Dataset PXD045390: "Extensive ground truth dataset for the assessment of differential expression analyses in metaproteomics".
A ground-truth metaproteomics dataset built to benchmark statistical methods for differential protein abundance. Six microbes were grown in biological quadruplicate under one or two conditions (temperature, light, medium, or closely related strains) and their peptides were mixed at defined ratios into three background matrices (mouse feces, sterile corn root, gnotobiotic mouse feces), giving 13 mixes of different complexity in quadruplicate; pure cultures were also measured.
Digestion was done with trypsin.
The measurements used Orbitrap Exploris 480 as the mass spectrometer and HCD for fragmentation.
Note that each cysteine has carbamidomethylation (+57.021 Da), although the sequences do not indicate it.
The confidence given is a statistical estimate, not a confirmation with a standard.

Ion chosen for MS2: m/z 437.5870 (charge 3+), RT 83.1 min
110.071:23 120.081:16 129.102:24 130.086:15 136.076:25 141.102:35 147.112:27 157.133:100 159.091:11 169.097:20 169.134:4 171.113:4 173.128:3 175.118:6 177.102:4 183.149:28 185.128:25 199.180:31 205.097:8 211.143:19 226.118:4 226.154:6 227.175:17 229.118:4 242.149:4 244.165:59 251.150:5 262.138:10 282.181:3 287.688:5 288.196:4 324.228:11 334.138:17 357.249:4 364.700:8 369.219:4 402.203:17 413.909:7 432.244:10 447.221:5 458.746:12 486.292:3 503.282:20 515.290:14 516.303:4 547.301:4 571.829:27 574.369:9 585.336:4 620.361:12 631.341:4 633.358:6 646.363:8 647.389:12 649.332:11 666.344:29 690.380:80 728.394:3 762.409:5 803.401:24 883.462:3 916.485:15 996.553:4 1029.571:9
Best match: APLLLHYAGLDK
Confidence: uncertain
Alternative assignments: APLLIHYAGLDK (uncertain)
These differ only by I and L, which have the same mass.
Observed mass: 1309.739 Da
Peak labels for the first candidate:
110.071 23 H immonium
120.081 16 ?
129.102 24 y1-H2O
130.086 15 y1-NH3
136.076 25 Y immonium
141.102 35 a2
147.112 27 y1
157.133 100 ?
159.091 11 ?
169.097 20 b2
169.134 4 ?
171.113 4 ?
173.128 3 ?
175.118 6 ?
177.102 4 ?
183.149 28 ?
185.128 25 ?
199.180 31 ?
205.097 8 ?
211.143 19 ?
226.118 4 ?
226.154 6 ?
227.175 17 ?
229.118 4 ?
242.149 4 ?
244.165 59 ?
251.150 5 ?
262.138 10 y2
282.181 3 b3
287.688 5 ?
288.196 4 ?
324.228 11 internal-PLL
334.138 17 ?
357.249 4 ?
364.700 8 ?
369.219 4 ?
402.203 17 y7²⁺
413.909 7 y11³⁺
432.244 10 y4
447.221 5 ?
458.746 12 y8²⁺
486.292 3 ?
503.282 20 y5
515.290 14 y9²⁺
516.303 4 b10-H2O²⁺
547.301 4 ?
571.829 27 y10²⁺
574.369 9 internal-PLLLH
585.336 4 ?
620.361 12 y11²⁺
631.341 4 ?
633.358 6 ?
646.363 8 ?
647.389 12 ?
649.332 11 ?
666.344 29 y6
690.380 80 ?
728.394 3 ?
762.409 5 ?
803.401 24 y7
883.462 3 ?
916.485 15 y8
996.553 4 ?
1029.571 9 y9
Looks chimeric with: ALGFEIPK (2+, m/z 437.76): 185.128 b2, 242.149 b3, 244.165 y2, 357.249 y3, 486.292 y4, 631.341 b6, 633.358 y5, 690.380 y6, 728.394 b7